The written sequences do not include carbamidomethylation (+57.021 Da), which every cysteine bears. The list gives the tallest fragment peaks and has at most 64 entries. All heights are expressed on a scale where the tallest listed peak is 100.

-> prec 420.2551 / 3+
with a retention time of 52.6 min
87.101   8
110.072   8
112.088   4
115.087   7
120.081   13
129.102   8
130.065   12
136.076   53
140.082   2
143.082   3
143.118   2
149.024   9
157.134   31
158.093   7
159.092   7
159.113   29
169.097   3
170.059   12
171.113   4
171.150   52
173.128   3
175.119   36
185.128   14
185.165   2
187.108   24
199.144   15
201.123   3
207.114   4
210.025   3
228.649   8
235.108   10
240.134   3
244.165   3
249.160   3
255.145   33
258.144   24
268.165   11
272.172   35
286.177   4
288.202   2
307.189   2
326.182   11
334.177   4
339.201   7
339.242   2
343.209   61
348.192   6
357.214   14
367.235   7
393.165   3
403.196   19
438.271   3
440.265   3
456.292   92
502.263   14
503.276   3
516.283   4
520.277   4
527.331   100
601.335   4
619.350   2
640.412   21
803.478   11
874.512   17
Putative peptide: VVSVAYLAIAPR
Certainty: almost certain
Modifications: none; Monoisotopic mass: 1257.7445 Da; Precursor mass error: -0.8 ppm; Backbone bonds with an ion: 9 of 11; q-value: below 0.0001; Species: Frankia alni
Peaks accounted for: [(175.12, "y1"), (272.17, "y2"), (343.21, "y3"), (456.29, "y4"), (228.65, "y4^2+"), (527.33, "y5"), (640.41, "y6"), (874.51, "y8"), (199.14, "b2"), (286.18, "b3"), (619.35, "b6"), (803.48, "b8"), (158.09, "y1-NH3"), (255.15, "y2-NH3"), (326.18, "y3-NH3"), (268.17, "b3-H2O"), (367.24, "b4-H2O"), (438.27, "b5-H2O"), (601.34, "b6-H2O"), (171.15, "a2"), (143.12, "int VA-CO"), (157.13, "int LA-CO"), (159.11, "int VS-CO"), (169.10, "int AP"), (171.11, "int VA"), (185.13, "int LA"), (187.11, "int VS"), (207.11, "int AY-CO"), (235.11, "int AY"), (240.13, "int SVA-H2O"), (258.14, "int SVA"), (334.18, "int VAY"), (348.19, "int AYL"), (357.21, "int VSVA"), (112.09, "Imm-R-NH3"), (136.08, "Imm-Y")]

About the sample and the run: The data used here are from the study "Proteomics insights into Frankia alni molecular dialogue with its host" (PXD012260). The sample is from Frankia alni ACN14a. The sample: strain: ACN14a. Proteins were digested with trypsin. These spectra were measured on Q Exactive.